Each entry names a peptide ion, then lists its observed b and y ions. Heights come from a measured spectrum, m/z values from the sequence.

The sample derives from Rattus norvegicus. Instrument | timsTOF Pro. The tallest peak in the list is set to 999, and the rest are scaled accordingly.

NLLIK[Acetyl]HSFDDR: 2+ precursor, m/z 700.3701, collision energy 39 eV
```
mz:228.134 y:690 label:b2
mz:290.146 y:690 label:y2
mz:341.218 y:474 label:b3
mz:405.173 y:726 label:y3
mz:552.241 y:388 label:y4
mz:624.408 y:338 label:b5
mz:639.273 y:165 label:y5
mz:761.467 y:554 label:b6
mz:776.332 y:999 label:y6
mz:848.499 y:309 label:b7
mz:946.438 y:79 label:y7
mz:995.567 y:446 label:b8
mz:1059.522 y:402 label:y8
mz:1172.606 y:402 label:y9
```

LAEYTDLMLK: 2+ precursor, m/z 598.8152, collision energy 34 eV
```
mz:260.197 y:101 label:y2
mz:314.171 y:184 label:b3
mz:391.237 y:396 label:y3
mz:477.234 y:80 label:b4
mz:504.321 y:318 label:y4
mz:578.282 y:84 label:b5
mz:619.348 y:444 label:y5
mz:693.309 y:122 label:b6
mz:720.396 y:932 label:y6
mz:806.393 y:113 label:b7
mz:883.459 y:999 label:y7
mz:937.434 y:52 label:b8
mz:1012.502 y:975 label:y8
mz:1050.518 y:38 label:b9
mz:1083.539 y:703 label:y9
```

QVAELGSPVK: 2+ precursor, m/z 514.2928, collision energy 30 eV
```
mz:228.134 y:295 label:b2
mz:343.234 y:345 label:y3
mz:430.266 y:439 label:y4
mz:487.287 y:999 label:y5
mz:598.320 y:460 label:b6
mz:600.372 y:604 label:y6
mz:685.352 y:230 label:b7
mz:729.414 y:740 label:y7
mz:800.451 y:467 label:y8
mz:881.473 y:352 label:b9
mz:899.520 y:431 label:y9
```

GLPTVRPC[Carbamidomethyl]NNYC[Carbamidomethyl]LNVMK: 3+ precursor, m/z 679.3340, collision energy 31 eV
```
mz:604.349 y:104 label:y5
mz:764.379 y:253 label:y6
mz:784.860 y:432 label:y12 2+
mz:834.394 y:388 label:y13 2+
mz:884.918 y:492 label:y14 2+
mz:933.445 y:999 label:y15 2+
mz:1109.552 y:94 label:b10
```